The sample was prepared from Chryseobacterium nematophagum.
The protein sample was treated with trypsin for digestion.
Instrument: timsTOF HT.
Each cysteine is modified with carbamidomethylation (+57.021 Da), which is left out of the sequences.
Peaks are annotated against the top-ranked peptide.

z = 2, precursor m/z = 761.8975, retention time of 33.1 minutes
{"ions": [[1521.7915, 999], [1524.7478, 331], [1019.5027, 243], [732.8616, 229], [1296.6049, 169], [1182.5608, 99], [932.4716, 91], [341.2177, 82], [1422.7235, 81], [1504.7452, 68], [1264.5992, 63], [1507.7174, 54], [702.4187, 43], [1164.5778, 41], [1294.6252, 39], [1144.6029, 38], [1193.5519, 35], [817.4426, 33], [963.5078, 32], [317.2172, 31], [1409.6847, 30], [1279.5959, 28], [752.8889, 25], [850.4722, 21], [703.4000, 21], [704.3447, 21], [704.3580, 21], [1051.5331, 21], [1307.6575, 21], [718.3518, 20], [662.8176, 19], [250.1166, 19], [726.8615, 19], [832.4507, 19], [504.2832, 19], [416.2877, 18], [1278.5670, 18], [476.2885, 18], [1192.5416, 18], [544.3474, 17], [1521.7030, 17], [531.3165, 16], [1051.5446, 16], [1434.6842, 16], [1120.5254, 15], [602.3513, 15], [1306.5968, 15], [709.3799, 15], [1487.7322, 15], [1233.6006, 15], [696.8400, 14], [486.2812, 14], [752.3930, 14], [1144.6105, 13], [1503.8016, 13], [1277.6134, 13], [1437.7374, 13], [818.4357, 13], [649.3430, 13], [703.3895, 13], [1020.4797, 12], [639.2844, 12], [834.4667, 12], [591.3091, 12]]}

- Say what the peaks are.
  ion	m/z
y3 +GLK	317.2172
y4 +V	416.2877
y5 +Q	544.3474
y7 +GT	702.4187
y8 +D	817.4426
y9 +N(deam)	932.4716
y10 +S	1019.5027
y11 +Y	1182.5608
y12 +N	1296.6049
y13 +I	1409.6847
b3 +IIN	341.2177
b4 +Y	504.2832
b5 +S	591.3091
y12-NH3	1279.5959
y13-NH3++	696.8400
a4	476.2885
precursor-H2O++	752.8889

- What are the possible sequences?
  IINYSN(deam)DGTQVGLK (95%)

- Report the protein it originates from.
  RHS repeat protein (D1631_08405, A0A3M7TEC9), residues 564 to 577 (shared; other genes: 1).

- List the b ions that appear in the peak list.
  b3, b4 and b5.

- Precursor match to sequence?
  A theoretical m/z of 761.8910 puts the error at +8.5 ppm.